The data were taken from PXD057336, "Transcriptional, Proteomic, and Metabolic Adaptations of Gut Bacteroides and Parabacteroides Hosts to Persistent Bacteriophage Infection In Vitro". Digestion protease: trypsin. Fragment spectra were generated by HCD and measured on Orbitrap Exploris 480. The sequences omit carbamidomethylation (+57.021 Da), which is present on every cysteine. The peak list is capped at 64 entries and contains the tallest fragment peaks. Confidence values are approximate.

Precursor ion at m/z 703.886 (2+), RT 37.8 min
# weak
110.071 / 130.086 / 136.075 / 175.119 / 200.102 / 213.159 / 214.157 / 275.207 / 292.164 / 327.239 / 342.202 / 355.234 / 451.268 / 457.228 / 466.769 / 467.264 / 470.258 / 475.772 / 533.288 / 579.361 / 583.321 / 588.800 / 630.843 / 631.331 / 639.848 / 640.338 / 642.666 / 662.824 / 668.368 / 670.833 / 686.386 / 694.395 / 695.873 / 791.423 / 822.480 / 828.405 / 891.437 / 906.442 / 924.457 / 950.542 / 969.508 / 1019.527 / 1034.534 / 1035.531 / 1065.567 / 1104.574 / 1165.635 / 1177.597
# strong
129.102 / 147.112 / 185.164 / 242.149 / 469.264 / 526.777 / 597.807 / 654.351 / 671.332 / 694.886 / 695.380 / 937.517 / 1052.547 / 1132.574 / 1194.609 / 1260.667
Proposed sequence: VIEDQKDKYLR (0.99)
Elemental formula: C62H103N17O20
Calculated mass: 1405.7565 Da
Share of listed intensity explained: 36%
Organism: Bacteroides intestinalis
Neutral mass: 1405.757 Da
Order not shown by the fragments: Y9-L10
Labelled peaks: 136.075: imm. Y, 175.119: y1, 185.164: a2, 213.159: b2, 292.164: internal KY, 342.202: b3, 451.268: y3, 457.228: b4, 466.769: y7-18^2+, 467.264: y7-17^2+, 475.772: y7^2+, 533.288: y8^2+, 579.361: y4, 588.800: y9-18^2+, 597.807: y9^2+, 654.351: y10^2+, 694.395: y5, 694.886: parent-18^2+, 822.480: y6, 828.405: b7, 950.542: y7, 1065.567: y8, 1194.609: y9